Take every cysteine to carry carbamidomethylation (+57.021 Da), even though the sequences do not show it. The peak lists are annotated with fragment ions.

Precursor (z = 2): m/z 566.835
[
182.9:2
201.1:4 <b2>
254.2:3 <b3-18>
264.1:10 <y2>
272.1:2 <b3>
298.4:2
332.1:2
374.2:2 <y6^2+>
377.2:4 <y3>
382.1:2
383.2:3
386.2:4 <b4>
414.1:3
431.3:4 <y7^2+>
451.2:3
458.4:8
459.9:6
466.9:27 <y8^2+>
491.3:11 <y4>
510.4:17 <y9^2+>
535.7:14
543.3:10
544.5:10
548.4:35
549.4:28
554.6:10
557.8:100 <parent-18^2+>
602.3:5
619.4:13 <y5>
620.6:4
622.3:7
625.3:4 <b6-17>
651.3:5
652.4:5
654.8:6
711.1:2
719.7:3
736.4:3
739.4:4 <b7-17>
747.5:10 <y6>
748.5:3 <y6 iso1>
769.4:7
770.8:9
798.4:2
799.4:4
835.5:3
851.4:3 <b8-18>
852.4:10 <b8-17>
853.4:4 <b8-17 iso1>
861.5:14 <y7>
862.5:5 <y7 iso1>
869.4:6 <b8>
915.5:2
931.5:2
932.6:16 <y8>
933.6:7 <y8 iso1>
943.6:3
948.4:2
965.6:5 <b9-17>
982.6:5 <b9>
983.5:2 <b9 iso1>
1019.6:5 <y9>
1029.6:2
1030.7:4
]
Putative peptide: LSANQQNILK[Label:2H(4)] (confidence 0.99)
Modifications: a SILAC label on K10 | Molecular formula: C48H81[2H]4N15O16 | Monoisotopic mass: 1131.6550 Da | Bond coverage: 9 of 9 | Protein match: Transmembrane protein 33 (TMEM33, P57088) | Protein positions: 149-158 | Observed mass: 1131.655 Da | Order not shown by the fragments: none

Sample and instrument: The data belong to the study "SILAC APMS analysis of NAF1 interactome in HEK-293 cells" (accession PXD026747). The sample originates from Homo sapiens. Sample details: strain: Flp-In T-REx 293; material: cells; time: 3 h induction. Enzymatic digestion was performed using trypsin. MS instrument: LTQ Orbitrap Elite. Fragment m/z values are accurate only to about 0.5.